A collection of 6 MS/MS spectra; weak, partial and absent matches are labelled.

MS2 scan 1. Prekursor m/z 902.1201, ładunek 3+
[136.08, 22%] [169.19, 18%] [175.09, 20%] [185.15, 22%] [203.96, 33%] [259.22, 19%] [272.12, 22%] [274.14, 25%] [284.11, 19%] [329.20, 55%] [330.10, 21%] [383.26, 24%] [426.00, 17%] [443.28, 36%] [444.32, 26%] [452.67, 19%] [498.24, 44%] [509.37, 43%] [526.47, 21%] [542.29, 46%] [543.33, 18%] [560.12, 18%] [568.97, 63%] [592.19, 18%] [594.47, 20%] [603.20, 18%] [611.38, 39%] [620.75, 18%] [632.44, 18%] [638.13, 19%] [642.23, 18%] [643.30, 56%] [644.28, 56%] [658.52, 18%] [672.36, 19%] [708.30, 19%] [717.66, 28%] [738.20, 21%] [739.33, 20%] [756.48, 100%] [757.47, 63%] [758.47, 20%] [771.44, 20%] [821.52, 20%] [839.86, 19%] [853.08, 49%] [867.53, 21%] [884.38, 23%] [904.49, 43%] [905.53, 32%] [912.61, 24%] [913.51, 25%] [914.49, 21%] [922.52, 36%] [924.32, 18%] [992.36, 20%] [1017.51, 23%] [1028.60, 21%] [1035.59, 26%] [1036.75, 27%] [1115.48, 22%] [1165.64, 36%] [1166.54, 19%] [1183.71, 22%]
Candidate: IPADVDPLTITSSLSS[+79.9663]DGVLTVNGPR
How sure: weak, 55%
Lower-ranked matches: IPADVDPLTITSSLS[+79.9663]SDGVLTVNGPR - very weak, 35%
Ion assignments for the leading candidate: 175.09 y1 | 272.12 y2 | 329.20 y3 | 443.28 y4 | 542.29 y5 | 543.33 y5+i | 568.97 b11^2 | 611.38 b6 | 643.30 y6 | 708.30 b7 | 756.48 y7 | 757.47 y7+i | 821.52 b8 | 904.49 b9-18 | 912.61 y9 | 922.52 b9 | 1017.51 b10-18 | 1035.59 b10 | 1183.71 y12-98

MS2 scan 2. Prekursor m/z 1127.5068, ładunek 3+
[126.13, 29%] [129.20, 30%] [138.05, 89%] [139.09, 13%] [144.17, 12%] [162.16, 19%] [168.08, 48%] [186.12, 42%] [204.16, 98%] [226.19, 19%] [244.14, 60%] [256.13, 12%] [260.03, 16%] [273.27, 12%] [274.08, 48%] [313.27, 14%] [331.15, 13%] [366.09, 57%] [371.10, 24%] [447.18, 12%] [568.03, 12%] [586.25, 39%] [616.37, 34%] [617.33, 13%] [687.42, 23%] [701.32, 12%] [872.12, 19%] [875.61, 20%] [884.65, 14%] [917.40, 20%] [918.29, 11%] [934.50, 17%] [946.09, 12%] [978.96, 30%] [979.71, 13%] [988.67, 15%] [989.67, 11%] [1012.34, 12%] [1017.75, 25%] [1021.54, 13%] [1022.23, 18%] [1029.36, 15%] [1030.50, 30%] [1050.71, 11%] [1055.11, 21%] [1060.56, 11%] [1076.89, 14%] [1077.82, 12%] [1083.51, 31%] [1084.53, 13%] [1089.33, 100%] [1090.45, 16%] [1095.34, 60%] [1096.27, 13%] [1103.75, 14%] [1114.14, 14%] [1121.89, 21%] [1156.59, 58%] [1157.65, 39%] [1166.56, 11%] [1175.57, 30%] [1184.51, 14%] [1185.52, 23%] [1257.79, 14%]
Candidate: no confident match

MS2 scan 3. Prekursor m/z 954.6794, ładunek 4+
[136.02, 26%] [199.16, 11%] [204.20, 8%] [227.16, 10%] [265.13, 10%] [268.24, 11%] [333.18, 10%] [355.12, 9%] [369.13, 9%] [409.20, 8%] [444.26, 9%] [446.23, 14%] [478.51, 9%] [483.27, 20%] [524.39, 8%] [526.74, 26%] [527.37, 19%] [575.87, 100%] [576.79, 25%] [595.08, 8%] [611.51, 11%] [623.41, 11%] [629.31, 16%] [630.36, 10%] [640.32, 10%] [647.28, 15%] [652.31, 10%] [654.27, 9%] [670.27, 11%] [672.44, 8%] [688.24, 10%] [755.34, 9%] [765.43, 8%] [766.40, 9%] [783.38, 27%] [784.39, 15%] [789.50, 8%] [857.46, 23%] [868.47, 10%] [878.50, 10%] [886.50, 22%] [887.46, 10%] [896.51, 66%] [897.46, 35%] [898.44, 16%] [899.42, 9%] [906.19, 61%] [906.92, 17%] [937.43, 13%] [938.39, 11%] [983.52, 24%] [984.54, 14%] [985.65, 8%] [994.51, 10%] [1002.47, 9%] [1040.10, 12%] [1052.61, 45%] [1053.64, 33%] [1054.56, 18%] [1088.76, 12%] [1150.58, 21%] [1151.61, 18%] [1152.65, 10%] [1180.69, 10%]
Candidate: not identified

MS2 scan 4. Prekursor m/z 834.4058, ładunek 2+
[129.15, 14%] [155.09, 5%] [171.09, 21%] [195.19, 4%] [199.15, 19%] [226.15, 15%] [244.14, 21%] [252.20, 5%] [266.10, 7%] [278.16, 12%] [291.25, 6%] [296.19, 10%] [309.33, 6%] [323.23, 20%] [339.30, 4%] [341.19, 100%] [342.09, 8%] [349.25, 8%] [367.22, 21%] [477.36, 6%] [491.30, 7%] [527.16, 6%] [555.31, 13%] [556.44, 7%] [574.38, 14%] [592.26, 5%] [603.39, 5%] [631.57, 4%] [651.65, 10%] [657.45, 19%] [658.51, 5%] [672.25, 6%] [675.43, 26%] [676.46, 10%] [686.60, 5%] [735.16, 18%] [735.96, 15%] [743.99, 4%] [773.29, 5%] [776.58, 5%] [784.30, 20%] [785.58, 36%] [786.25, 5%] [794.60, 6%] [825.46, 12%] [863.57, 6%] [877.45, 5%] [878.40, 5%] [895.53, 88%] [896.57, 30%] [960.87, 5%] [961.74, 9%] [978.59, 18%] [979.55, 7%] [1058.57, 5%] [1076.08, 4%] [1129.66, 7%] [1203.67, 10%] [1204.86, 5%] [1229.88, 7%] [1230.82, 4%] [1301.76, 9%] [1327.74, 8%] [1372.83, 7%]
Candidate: TPPAPKT[+79.9663]PPSSGEPPK
How sure: very strong, 98%
Precursor mass error: +0.2 ppm
Bonds covered: 8 of 15
Ion assignments: 129.15 y1-18 | 171.09 a2 | 199.15 b2 | 226.15 y2-18 | 244.14 y2 | 278.16 b3-18 | 296.19 b3 | 323.23 y3-18 | 339.30 a4 | 341.19 y3 | 349.25 b4-18 | 367.22 b4 | 574.38 b6-18 | 592.26 b6 | 651.65 y12^2 | 675.43 b7-98 | 676.46 b7-98+i | 735.16 y15-98^2 or y14^2 | 773.29 b7 | 784.30 y15^2 | 785.58 prec-98^2 | 825.46 prec-18^2 | 877.45 y9-18 | 895.53 y9 | 896.57 y9+i | 978.59 y10-98 | 979.55 y10-98+i | 1058.57 y10-18 | 1203.67 y12-98 | 1204.86 y12-98+i | 1301.76 y12 | 1327.74 b13

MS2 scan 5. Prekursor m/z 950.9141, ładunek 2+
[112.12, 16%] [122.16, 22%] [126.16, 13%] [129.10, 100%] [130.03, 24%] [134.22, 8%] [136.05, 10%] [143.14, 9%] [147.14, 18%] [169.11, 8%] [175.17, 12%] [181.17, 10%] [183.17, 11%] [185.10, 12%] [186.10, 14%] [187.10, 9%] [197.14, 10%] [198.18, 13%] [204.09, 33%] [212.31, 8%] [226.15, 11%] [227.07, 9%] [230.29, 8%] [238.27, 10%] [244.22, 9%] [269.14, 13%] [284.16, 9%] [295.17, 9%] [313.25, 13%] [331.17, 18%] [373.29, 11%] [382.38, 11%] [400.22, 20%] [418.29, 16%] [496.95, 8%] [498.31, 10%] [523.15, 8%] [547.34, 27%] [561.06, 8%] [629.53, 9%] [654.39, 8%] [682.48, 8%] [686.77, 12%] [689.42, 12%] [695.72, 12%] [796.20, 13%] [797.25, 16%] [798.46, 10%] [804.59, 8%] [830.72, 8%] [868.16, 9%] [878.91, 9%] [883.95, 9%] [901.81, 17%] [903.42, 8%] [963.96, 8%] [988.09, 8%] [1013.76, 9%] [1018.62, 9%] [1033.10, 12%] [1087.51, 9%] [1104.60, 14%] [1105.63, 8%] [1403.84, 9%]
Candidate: TTKS[+79.9663]PSDSGYSYETIGK
How sure: strong, 95%
Precursor mass error: -0.1 ppm
Bonds covered: 8 of 16
Ion assignments: 129.10 y1-18 | 136.05 immonium Y | 147.14 y1 | 175.17 a2 | 185.10 b2-18 | 204.09 y2 | 313.25 b3-18 | 331.17 b3 | 400.22 b4-98 | 418.29 y4 | 498.31 b4 | 547.34 y5 | 682.48 b6 | 797.25 b7 or y7 | 1087.51 b10-17 or y10-17 | 1104.60 y10 | 1105.63 y10+i | 1403.84 y13

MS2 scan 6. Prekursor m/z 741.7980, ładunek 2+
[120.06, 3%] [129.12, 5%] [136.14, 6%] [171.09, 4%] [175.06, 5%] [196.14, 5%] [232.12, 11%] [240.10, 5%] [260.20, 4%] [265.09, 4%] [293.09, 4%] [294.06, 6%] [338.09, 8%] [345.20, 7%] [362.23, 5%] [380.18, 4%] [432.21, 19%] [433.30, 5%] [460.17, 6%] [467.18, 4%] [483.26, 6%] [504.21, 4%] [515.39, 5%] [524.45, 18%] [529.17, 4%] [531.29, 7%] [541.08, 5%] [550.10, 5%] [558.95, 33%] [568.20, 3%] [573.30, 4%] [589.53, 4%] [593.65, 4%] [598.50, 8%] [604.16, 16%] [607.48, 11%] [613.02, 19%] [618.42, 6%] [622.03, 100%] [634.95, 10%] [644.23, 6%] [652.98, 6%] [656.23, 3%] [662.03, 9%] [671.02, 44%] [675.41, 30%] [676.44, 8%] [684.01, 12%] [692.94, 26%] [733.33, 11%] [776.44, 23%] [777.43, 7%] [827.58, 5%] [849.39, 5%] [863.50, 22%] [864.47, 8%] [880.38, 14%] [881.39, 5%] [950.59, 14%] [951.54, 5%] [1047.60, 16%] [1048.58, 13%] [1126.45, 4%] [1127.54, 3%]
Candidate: TS[+79.9663]S[+79.9663]PSSTGSVSLGR
How sure: weak, 55%
Lower-ranked matches: T[+79.9663]SS[+79.9663]PSSTGSVSLGR - weak, 40%
Ion assignments for the leading candidate: 171.09 b2-98 | 175.06 y1 | 232.12 y2 | 338.09 b3-98 | 345.20 y3 | 432.21 y4 or y9^2 | 524.45 y11^2 | 531.29 y5 | 558.95 y12-98^2 | 618.42 y6 | 675.41 y7 | 676.44 y7+i | 692.94 prec-98^2 | 776.44 y8 | 777.43 y8+i | 863.50 y9 | 864.47 y9+i | 950.59 y10 | 951.54 y10+i | 1047.60 y11 | 1048.58 y11+i

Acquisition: This sample is of Homo sapiens origin. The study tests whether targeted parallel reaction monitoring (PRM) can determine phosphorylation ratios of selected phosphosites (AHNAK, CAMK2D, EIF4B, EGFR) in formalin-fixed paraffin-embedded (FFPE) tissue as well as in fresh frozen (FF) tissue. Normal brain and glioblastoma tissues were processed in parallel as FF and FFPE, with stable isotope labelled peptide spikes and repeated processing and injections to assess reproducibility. Which instrument? Orbitrap Fusion Lumos. Fragment masses are of low resolution, good to about 0.5 m/z.